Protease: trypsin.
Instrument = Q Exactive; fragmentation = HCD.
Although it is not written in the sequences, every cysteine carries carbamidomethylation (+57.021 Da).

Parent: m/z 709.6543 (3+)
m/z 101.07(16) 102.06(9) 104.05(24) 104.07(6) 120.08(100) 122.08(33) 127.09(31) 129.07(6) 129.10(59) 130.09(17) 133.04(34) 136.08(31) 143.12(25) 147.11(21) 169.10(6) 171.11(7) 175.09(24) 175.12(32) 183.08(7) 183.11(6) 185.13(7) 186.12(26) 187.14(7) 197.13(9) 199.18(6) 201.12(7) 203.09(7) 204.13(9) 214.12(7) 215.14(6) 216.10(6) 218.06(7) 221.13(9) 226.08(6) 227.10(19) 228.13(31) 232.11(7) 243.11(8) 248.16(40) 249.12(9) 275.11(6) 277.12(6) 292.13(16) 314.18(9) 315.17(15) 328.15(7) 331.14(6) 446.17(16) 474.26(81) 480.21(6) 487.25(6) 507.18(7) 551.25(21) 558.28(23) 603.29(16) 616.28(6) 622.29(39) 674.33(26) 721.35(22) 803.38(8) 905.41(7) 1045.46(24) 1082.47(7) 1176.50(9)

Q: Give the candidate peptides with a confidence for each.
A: {"GAVCGIDLGTTNSCVAAM[+15.9949]EGK": 0.99}

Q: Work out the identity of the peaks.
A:
101.07  a2
102.06  imm. E
104.05  imm. M
129.07  b2
129.10  y1-H2O
130.09  y1-NH3
133.04  imm. C(cam)
147.11  y1
186.12  y2-H2O
204.13  y2
228.13  b3
315.17  y3-H2O
331.14  internal-AVC
446.17  internal-CGID
480.21  y4
487.25  y5-CH4SO
551.25  y5
558.28  b6
622.29  y6
721.35  y7
1082.47  y10

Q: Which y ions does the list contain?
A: y1, y2, y4, y5, y6, y7 and y10.

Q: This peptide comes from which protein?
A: Uncharacterized protein (TRIADDRAFT_64372, B3SBY2, Trichoplax adhaerens), residues 11 to 31.